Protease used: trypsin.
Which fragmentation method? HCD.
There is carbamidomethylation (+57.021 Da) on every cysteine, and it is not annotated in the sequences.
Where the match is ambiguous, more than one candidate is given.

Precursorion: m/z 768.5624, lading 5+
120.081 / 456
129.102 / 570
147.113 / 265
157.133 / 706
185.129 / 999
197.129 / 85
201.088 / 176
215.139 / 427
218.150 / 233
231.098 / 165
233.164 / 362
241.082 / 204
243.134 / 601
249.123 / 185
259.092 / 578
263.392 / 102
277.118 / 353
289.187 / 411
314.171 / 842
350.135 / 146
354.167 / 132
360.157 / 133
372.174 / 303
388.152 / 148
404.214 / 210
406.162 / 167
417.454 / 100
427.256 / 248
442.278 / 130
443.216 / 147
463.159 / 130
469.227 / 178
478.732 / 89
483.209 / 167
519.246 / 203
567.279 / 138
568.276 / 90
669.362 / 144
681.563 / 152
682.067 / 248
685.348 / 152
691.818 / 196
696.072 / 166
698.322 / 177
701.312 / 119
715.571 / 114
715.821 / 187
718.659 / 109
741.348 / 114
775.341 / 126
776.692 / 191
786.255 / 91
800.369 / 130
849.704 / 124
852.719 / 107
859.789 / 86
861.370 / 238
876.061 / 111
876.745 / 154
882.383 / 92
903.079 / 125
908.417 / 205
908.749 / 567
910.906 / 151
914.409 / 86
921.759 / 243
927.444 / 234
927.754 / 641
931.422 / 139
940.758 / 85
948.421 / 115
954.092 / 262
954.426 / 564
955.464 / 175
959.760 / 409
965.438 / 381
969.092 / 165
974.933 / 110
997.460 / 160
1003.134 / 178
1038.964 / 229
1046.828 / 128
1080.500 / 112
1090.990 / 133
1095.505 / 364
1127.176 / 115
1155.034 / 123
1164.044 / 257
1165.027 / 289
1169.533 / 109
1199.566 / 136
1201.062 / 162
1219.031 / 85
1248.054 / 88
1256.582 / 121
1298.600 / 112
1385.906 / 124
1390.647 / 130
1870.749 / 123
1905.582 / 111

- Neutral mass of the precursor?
  The neutral mass is 3837.776 Da, from (m/z − 1.00728) × 5.

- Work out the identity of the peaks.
  147.113 y1 +K, 218.150 y2 +A, 289.187 y3 +A, 404.214 y4 +D, 567.279 y5 +Y, 698.322 y6 +M, 955.464 y8 +EK, 775.341 y12²⁺, 861.370 y14²⁺ +GD, 910.906 y15²⁺ +V, 974.933 y16²⁺ +Q, 1038.964 y17²⁺ +Q, 1095.505 y18²⁺ +I, 1164.044 y19²⁺ +H, 1199.566 y20²⁺ +A, 1256.582 y21²⁺ +N, 876.061 y22³⁺ +N, 908.417 y23³⁺ +P, 1390.647 y24²⁺ +G, 965.438 y25³⁺ +N, 1003.134 y26³⁺ +I, 185.129 b2 +LA, 314.171 b3 +E, 427.256 b4 +L, 685.348 b6 +EE, 129.102 y1-H2O, 469.227 y8-H2O²⁺, 1155.034 y19-H2O²⁺, 1248.054 y21-NH3²⁺, 157.133 a2, 350.135 internal-YDA, 388.152 internal-EEF-H2O, 406.162 internal-EEF, 443.216 internal-AELE, 519.246 internal-LEEF, 120.081 immonium F, 908.749 y23³⁺ M+1

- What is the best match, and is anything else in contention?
  LAELEEFINGPNNAHIQQVGDRCYDEKMYDAAK
Probability correct: 99%
Competing matches: none found

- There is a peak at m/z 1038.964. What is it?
  m/z 1038.964 is y17²⁺: the last 17 residues (QQVGDRCYDEKMYDAAK), charge 2+.

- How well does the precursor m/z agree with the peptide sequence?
  Error +0.8 ppm vs. calculated m/z 768.5618.

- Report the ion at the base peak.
  m/z: 185.129 | Ion: b2 | Description: the first 2 residues (LA), charge 1+